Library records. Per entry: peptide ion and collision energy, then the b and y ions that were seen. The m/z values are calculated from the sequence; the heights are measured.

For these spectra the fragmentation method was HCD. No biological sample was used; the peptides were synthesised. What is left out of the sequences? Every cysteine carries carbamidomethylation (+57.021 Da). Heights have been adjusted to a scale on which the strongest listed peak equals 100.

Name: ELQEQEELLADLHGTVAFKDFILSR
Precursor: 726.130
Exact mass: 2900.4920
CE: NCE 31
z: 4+
M/Z | int | Annotation
---: | ---: | ---:
175.119 | 34 | y1
243.134 | 37 | b2
262.151 | 10 | y2
371.193 | 15 | b3
375.235 | 15 | y3
439.758 | 17 | y7++
488.319 | 19 | y4
497.609 | 9 | y13+++
500.235 | 12 | b4
513.293 | 7 | y8++
535.303 | 8 | y14+++
597.325 | 38 | y16+++
598.345 | 9 | y10++
635.019 | 29 | y17+++
672.714 | 14 | y18+++
677.380 | 51 | y12++
715.728 | 10 | y19+++
745.909 | 57 | y13++
750.414 | 66 | y6
758.742 | 14 | y20+++
802.451 | 34 | y14++
844.443 | 12 | y22+++
859.965 | 38 | y15++
878.509 | 31 | y7
895.483 | 100 | y16++
903.449 | 11 | b16++
952.025 | 84 | y17++
1008.568 | 22 | y18++
1025.578 | 24 | y8
1073.089 | 16 | y19++
1096.615 | 22 | y9
1137.610 | 31 | y20++
1195.683 | 9 | y10
1353.753 | 30 | y12

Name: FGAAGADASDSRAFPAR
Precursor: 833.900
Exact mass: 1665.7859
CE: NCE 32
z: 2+
M/Z | int | Annotation
---: | ---: | ---:
175.119 | 25 | y1
205.097 | 3 | b2
276.134 | 14 | b3
343.209 | 10 | y3
460.241 | 2 | y8++
475.230 | 2 | b6
490.277 | 6 | y4
539.275 | 100 | y10++
561.314 | 3 | y5
590.257 | 3 | b7
596.789 | 2 | y11++
660.818 | 2 | y13++
696.337 | 5 | y14++
731.855 | 3 | y15++
760.366 | 2 | y16++
804.448 | 38 | y7
863.353 | 16 | b10
1077.544 | 3 | y10
1177.523 | 3 | b13
1324.592 | 8 | b14
1492.682 | 6 | b16

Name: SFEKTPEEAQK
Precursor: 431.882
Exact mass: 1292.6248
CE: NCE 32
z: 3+
M/Z | int | Annotation
---: | ---: | ---:
147.113 | 21 | y1
235.108 | 21 | b2
275.171 | 11 | y2
346.208 | 24 | y3
351.177 | 24 | y6++
364.150 | 2 | b3
401.701 | 3 | y7++
465.748 | 9 | y8++
475.251 | 29 | y4
492.245 | 4 | b4
530.269 | 6 | y9++
593.293 | 8 | b5
603.804 | 3 | y10++
604.294 | 17 | y5
701.346 | 100 | y6
802.394 | 42 | y7
930.489 | 4 | y8